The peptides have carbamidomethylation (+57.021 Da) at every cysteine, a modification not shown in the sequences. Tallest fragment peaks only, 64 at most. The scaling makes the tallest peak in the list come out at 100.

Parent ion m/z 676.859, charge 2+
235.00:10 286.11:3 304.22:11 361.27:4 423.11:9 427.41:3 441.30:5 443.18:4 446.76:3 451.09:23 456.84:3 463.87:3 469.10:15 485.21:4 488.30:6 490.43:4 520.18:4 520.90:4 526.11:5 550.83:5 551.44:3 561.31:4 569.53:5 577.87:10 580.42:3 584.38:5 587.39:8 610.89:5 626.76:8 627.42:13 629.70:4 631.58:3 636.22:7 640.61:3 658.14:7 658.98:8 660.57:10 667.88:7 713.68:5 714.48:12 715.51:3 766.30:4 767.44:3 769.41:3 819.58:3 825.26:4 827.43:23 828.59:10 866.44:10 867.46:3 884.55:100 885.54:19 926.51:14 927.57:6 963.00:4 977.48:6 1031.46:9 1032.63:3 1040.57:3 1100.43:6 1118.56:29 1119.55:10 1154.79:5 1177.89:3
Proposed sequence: SM[Oxidation]SFPSIVDLLK
Confidence: 90%
Alternatives: none
Formula: C61H101N13O19S; Matched intensity: 47%; Bonds covered: 5 of 11; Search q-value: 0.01; Neutral mass: 1351.703 Da; Order not fixed by the main ion series: S1-M2, P5-I7, D9-K12
Peak annotations:
  884.55 y8
  1118.56 y10
  451.09 b4-18
  885.54 y8 iso1
  469.10 b4
  1119.55 y10 iso1
  235.00 b2
  866.44 y8-18
  1031.46 y9
  587.39 y5
  667.88 parent-18^2
  488.30 y4
  766.30 b7
  769.41 y7-18
  1032.63 y9 iso1

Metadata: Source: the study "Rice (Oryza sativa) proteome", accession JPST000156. This sample is of Oryza sativa origin. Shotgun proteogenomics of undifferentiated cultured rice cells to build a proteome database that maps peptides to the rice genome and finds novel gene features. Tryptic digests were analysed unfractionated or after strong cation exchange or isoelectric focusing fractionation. Sample details: material: undifferentiated cultured cells; extract: tryptic digest. Enzymatic digestion was performed using trypsin. The instrument used was LTQ Orbitrap. Fragment m/z values are accurate only to about 0.5.